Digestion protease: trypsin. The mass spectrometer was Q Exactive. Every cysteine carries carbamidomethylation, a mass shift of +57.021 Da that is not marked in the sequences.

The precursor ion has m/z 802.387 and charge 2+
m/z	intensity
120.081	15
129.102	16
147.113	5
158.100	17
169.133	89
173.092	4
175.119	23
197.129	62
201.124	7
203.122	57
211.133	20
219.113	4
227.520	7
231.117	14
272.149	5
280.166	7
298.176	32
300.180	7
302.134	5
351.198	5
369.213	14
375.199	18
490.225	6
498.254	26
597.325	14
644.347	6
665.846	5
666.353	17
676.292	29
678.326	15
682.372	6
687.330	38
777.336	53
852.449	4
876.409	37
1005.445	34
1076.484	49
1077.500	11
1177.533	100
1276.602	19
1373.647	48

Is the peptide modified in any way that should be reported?
No modifications to list.

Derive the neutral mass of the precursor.
First m/z − 1.00728, then × 2: 1602.759 Da.

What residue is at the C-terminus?
R = arginine.

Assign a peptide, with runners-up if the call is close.
1) MVPVTAEVTGEDAER: 99%

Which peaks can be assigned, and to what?
- y_1, 175.119
- y_3, 375.199
- y_4, 490.225
- y_6, 676.292
- y_7, 777.336
- y_8, 876.409
- y_9, 1005.445
- y_10, 1076.484
- y_11, 1177.533
- y_12, 1276.602
- y_13, 1373.647
- y_13^2, 687.330
- b_2, 231.117
- y_13-18^2, 678.326
- a_2, 203.122
- internal VP-28, 169.133
- internal TA, 173.092
- internal VP, 197.129
- internal VT, 201.124
- internal PVT-18, 280.166
- internal PVT, 298.176
- internal TAE, 302.134
- internal PVTA, 369.213
- internal PVTAE, 498.254
- internal PVTAEV, 597.325

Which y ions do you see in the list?
y1, y3, y4, y6, y7, y8, y9, y10, y11, y12 and y13.

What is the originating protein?
Efflux transporter, RND family, MFP subunit (MXAN_3904, Q1D5I9), residues 266 to 280.